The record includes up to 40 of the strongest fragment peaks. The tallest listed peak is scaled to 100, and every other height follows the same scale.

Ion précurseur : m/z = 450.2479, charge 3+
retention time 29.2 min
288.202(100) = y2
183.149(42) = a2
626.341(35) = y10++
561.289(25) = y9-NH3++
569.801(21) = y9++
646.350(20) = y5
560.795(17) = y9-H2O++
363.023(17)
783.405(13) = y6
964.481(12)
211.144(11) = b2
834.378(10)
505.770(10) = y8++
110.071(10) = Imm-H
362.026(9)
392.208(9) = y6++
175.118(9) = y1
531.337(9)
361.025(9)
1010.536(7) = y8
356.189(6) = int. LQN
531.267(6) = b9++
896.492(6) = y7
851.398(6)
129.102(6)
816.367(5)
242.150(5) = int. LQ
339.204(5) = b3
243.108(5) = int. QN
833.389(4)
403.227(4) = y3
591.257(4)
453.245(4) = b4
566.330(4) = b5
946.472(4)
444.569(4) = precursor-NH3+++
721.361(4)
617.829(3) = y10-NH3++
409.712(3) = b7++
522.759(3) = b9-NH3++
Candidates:
  PLQNLHDKDLR [very high]
Modifications: none
Cleavages seen: 10 of 10
From protein: Endophilin-A1 (SH3GL2, Q99962)
Location: 142-152
Order not fixed by the main ion series: none

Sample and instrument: Sample organism: Homo sapiens. Spectra were acquired by HCD fragmentation.